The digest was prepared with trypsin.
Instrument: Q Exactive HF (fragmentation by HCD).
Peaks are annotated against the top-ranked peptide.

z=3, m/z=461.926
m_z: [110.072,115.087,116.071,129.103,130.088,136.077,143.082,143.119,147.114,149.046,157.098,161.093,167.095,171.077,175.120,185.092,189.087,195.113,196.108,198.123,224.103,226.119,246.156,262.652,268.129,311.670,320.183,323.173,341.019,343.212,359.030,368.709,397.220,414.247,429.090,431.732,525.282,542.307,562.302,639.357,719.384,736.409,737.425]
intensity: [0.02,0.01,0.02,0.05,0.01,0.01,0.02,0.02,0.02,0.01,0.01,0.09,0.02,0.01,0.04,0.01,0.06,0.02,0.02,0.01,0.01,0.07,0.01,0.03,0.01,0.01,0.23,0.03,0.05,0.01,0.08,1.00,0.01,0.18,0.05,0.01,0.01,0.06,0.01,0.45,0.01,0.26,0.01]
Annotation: none
Match: unassigned